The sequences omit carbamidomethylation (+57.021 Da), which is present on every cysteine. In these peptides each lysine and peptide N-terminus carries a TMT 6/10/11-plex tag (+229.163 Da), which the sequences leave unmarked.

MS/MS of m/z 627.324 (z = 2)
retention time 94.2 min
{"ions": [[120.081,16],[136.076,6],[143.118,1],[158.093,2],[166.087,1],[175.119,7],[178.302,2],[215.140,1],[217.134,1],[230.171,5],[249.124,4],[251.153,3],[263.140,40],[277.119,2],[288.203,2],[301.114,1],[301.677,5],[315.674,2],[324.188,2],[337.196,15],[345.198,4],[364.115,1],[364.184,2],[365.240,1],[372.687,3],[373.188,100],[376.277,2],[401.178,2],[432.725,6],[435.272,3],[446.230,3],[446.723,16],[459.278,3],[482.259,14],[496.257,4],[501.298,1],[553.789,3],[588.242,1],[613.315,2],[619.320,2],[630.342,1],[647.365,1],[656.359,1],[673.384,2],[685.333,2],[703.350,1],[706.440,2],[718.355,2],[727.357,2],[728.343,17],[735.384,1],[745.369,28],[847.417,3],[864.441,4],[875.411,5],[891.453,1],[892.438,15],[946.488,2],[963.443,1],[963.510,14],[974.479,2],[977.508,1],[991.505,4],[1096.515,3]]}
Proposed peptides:
* DREDFVPF | very high
Explained intensity: 70%
Bond coverage: 7 of 7
Measured neutral mass: 1252.633 Da
Termini: one end was not made by the enzyme
Stretches of unproven order: none
Peaks accounted for: 120.081 (F immonium), 166.087 (y_1), 230.171 (tag ion), 263.140 (y_2), 345.198 (b_1), 364.184 (b_4-H2O^2), 373.188 (b_4^2), 401.178 (RED internal), 446.723 (b_5^2), 496.257 (b_6^2), 501.298 (b_2), 613.315 (b_3-NH3), 630.342 (b_3), 727.357 (b_4-H2O), 728.343 (b_4-NH3), 745.369 (b_4), 864.441 (a_5), 875.411 (b_5-NH3), 892.438 (b_5), 963.510 (a_6), 974.479 (b_6-NH3), 991.505 (b_6)

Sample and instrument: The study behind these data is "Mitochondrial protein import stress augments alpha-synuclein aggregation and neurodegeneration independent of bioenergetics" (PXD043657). Organism: Mus musculus. Sample conditions: material: spinal cord, Triton X-100 insoluble fraction; extract: 0.5% Triton X-100 insoluble fraction. Digested with trypsin. The mass spectrometer used for acquisition was Orbitrap Fusion Lumos.